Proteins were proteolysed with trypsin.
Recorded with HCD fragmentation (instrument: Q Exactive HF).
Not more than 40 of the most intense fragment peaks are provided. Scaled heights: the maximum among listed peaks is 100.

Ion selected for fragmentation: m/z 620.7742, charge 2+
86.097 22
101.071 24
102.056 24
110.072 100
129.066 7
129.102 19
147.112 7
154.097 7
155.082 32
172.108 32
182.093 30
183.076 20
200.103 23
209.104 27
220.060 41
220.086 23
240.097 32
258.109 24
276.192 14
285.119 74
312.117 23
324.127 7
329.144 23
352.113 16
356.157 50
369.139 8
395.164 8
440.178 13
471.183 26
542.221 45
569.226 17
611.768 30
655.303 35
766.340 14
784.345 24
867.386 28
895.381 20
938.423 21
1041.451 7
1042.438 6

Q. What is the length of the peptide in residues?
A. 11 residues.

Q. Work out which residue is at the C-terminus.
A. Glutamate, written E.

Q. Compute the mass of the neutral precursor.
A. 1239.534 Da = 2 × (m/z − 1.00728).

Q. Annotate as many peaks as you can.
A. 110.072 = H immonium, 285.119 = y2, 356.157 = y3, 542.221 = y5, 655.303 = y6, 172.108 = a2, 240.097 = internal EQ-H2O, 611.768 = precursor-H2O++, 182.093 = b2-H2O, 867.386 = b8-H2O, 209.104 = internal AH, 471.183 = y4, 102.056 = E immonium, 258.109 = internal EQ, 784.345 = y7, 101.071 = a1, 200.103 = b2, 312.117 = b3-NH3, 329.144 = b3, 86.097 = L/I immonium, 938.423 = b9-H2O, 895.381 = y8-NH3, 183.076 = b2-NH3, 569.226 = b5-NH3, 766.340 = y7-H2O, 440.178 = b4-NH3, 395.164 = internal ADAH, 1041.451 = y9, 324.127 = internal DAH

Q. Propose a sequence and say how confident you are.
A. QAEQELADAHE
How sure: 0.99
Alternative assignments: none close

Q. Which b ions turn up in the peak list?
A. b2 and b3.

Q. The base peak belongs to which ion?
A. The ion H immonium accounts for m/z 110.072: the immonium ion of histidine.

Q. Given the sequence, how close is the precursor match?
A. Compared with the calculated m/z (620.7757), the error amounts to -2.3 ppm.